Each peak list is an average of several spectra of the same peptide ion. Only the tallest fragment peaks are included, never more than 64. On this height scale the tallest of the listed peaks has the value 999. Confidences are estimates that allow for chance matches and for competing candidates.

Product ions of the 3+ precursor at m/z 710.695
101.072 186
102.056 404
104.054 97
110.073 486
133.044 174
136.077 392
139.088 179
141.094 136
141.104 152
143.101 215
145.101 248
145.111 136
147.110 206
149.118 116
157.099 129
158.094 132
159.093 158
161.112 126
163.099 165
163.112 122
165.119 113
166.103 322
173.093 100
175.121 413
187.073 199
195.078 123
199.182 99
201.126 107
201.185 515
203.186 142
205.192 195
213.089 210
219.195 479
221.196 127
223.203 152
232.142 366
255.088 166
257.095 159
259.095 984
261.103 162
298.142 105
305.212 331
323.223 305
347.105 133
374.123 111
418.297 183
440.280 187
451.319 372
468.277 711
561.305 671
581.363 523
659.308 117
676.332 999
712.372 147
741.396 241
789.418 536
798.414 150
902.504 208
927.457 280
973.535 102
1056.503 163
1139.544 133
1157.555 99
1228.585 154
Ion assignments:
mz,ion
175.121,y1
232.142,y2
561.305,y5
676.332,y6
789.418,y7
902.504,y8
973.535,y9
468.277,b1
581.363,b2
741.396,b3
798.414,b4
927.457,b5
1056.503,b6
1157.555,b7
1228.585,b8
158.094,y1-NH3
659.308,y6-NH3
1139.544,b7-H2O
440.280,a1
145.101,internal TA-CO
173.093,internal TA
187.073,internal GE
201.126,internal SL
259.095,internal EE
347.105,internal C(+57.02)GE
102.056,E immonium
133.044,C(cam) immonium
136.077,Y immonium
305.212,cleaved tag
Sequence: (+304.21)-YIC(+57.02)GEETALIN(+0.98)SLEGR (prob. 99%)
Mods: an iTRAQ 8-plex tag on the N-terminus, carbamidomethylation on C3 and deamidation on N11 | Backbone bonds with an ion: 13 of 15 | Residues whose order the peaks leave open: S12-E14

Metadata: Sampled organism(s): Escherichia coli. Fragmentation was carried out by HCD.